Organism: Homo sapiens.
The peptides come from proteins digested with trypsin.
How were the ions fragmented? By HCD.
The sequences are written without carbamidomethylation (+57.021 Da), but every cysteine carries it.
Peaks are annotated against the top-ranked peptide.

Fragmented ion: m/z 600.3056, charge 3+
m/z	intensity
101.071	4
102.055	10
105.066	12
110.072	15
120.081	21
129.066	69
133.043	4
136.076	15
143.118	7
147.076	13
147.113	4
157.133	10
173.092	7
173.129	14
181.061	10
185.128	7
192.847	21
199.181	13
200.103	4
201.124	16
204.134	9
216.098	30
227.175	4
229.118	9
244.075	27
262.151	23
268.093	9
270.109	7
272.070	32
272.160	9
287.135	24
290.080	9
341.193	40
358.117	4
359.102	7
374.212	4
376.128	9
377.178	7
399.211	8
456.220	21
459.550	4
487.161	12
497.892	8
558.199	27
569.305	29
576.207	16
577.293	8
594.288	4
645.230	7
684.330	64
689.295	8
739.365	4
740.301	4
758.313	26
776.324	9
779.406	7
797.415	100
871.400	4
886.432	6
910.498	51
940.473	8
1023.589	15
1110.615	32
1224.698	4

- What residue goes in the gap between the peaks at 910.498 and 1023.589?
  They sit 113.091 apart, and that matches leucine or isoleucine (L/I) (residue mass 113.084).

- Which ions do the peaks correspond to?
  147.113 is y1 +K; 204.134 is y2 +G; 341.193 is y3 +H; 456.220 is y4 +D; 569.305 is y5 +I; 684.330 is y6 +D; 797.415 is y7 +L; 399.211 is y7++; 910.498 is y8 +I; 1023.589 is y9 +L; 1110.615 is y10 +S; 290.080 is b2 +EC; 576.207 is b5 +SQA; 689.295 is b6 +L; 776.324 is b7 +S; 779.406 is y7-H2O; 272.070 is b2-H2O; 359.102 is b3-H2O; 487.161 is b4-H2O; 558.199 is b5-H2O; 758.313 is b7-H2O; 871.400 is b8-H2O; 102.055 is a1; 157.133 is AL-CO internal; 173.129 is LS-CO internal; 185.128 is AL internal; 199.181 is LI-CO internal; 200.103 is QA internal; 201.124 is LS internal; 216.098 is SQ internal; 227.175 is LI internal; 229.118 is LD internal; 272.160 is ALS internal; 287.135 is SQA internal; 358.117 is CSQ-H2O internal; 376.128 is CSQ internal; 101.071 is Imm-Q; 110.072 is Imm-H; 133.043 is Imm-C(cam)

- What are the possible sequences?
  * ECSQALSLILDIDHGK: confident

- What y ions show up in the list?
  y1, y2, y3, y4, y5, y6, y7, y8, y9 and y10.

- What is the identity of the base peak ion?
  At m/z 797.415: y7, corresponding to the last 7 residues (LDIDHGK), charge 1+.